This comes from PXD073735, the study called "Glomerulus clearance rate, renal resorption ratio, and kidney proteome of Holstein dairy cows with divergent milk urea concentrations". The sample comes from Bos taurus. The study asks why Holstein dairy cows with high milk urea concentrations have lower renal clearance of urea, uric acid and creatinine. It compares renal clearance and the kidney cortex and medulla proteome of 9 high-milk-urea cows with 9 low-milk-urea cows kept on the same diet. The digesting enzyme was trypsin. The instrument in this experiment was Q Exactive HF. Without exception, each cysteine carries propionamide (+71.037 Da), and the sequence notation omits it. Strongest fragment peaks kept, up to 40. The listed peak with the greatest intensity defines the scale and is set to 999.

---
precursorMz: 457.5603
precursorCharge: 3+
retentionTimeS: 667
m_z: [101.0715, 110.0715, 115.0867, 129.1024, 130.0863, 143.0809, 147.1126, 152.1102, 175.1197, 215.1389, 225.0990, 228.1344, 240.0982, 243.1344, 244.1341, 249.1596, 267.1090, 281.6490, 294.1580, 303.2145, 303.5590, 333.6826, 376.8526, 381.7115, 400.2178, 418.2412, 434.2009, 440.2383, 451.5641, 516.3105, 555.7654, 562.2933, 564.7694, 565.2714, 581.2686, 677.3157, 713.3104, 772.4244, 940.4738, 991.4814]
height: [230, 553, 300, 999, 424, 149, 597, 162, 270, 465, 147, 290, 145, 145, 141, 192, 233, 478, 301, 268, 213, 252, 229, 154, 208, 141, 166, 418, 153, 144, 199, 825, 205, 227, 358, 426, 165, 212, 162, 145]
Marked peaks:
y1 +K	147.1126
y2 +R	303.2145
y2(2+)	152.1102
y3 +D	418.2412
y5 +GS	562.2933
y5(2+)	281.6490
y6 +D	677.3157
y9 +SNL	991.4814
y10(2+) +H	564.7694
y10(3+)	376.8526
b2 +IE	243.1344
b5 +HSN	581.2686
y1-18	129.1024
y1-17	130.0863
y4-18(2+)	244.1341
y10-18(2+)	555.7654
a2	215.1389
prec-18(3+)	451.5641
internal-HS	225.0990
internal-NL	228.1344
internal-EH	267.1090
imm. H	110.0715
y10(2+) 13C	565.2714
Assignment: IEHSNLDGSDRK
ID confidence: very high, 99%
Theoretical neutral mass: 1369.6586 Da
Mass error: +0.3 ppm
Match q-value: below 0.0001
From protein: Low-density lipoprotein receptor-related protein 2 (LRP2, F1N6H1)
Taxon: Bos taurus
Order taken from the database: I1-E2, S4-N5, G8-S9